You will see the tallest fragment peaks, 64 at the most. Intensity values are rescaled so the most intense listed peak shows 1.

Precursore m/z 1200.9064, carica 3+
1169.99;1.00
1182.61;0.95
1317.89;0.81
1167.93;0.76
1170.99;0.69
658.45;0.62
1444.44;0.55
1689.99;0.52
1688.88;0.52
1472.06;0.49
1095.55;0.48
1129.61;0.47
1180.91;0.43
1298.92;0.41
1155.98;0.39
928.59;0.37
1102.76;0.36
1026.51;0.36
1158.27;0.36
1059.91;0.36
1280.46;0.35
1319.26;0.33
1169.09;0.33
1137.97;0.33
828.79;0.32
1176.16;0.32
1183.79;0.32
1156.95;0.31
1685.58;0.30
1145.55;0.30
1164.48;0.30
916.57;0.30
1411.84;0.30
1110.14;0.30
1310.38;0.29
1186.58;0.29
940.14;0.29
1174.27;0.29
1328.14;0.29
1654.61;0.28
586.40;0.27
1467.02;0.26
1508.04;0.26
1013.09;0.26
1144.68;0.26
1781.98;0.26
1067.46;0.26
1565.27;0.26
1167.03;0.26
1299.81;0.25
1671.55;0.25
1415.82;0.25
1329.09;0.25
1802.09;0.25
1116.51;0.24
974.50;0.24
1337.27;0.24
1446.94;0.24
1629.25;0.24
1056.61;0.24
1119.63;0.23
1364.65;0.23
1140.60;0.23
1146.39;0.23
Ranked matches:
1) (+26.02)-MSDLLQDVNQQLDQTANTLESTDQDIANQIRG (0.35)
Fragment matches: 658.45 -> y6+, 1129.61 -> y10+, 1317.89 -> y12+, 1446.94 -> y13+, 1095.55 -> y20++, 1280.46 -> y23++, 1337.27 -> y24++, 1444.44 -> y26++, 586.40 -> b5+, 928.59 -> b8+, 1298.92 -> b11+, 1411.84 -> b12+, 1415.82 -> b25++, 1508.04 -> b27++, 1629.25 -> b29++, 1685.58 -> b30++, 1299.81 -> b11+ M+1

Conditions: Origin (species): Bacillus subtilis subsp. subtilis str. 168. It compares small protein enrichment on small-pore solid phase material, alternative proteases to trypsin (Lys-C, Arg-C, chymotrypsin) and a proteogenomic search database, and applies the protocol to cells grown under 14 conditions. Cells sonicated; optional small-protein enrichment on 8.5 nm pore styrene-divinylbenzene resin; TCEP/iodoacetamide; digestion with trypsin, Lys-C or Arg-C (RapiGest in main experiment); C18 tips; nanoLC C18 20 cm; top20 CID on Orbitrap Elite or top10 HCD on Q Exactive. The sample: strain: 168 trp+; material: cells (intracellular proteins); extract: Lys-C digest; method: LTQ Orbitrap Elite, CID. The peptides come from proteins digested with trypsin. Peptide fragmentation: CID. Fragment tolerance: 0.5 m/z.